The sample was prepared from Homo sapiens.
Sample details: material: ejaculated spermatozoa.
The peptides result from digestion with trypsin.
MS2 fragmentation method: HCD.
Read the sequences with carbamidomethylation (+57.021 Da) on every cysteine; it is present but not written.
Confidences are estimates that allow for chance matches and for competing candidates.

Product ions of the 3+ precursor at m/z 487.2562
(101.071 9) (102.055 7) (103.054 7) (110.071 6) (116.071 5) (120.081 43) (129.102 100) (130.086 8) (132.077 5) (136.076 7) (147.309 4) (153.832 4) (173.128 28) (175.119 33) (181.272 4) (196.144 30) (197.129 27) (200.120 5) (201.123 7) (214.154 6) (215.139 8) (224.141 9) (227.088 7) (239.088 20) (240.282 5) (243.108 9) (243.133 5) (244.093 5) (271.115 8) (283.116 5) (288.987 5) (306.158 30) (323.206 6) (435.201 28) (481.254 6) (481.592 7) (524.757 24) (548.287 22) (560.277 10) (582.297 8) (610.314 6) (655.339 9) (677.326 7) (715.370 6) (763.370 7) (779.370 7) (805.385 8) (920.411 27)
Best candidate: QLVAKDQEIEMR, 0.99
Mods: none; Calculated monoisotopic mass: 1458.7501 Da; Precursor mass error: -2.3 ppm; Bonds covered: 9 of 11; Protein: Testis-specific gene 10 protein (TSGA10, Q9BZW7); Order taken from the database: Q1-V3
Annotation: 101.071 = a1, 102.055 = immonium E, 175.119 = y1, 214.154 = a2, 224.141 = b2-H2O, 306.158 = y2, 323.206 = b3-H2O, 435.201 = y3, 481.254 = prec-H2O(3+), 481.592 = prec-H2O(3+)+i, 524.757 = y8(2+), 548.287 = y4, 560.277 = y9(2+), 677.326 = y5, 805.385 = y6, 920.411 = y7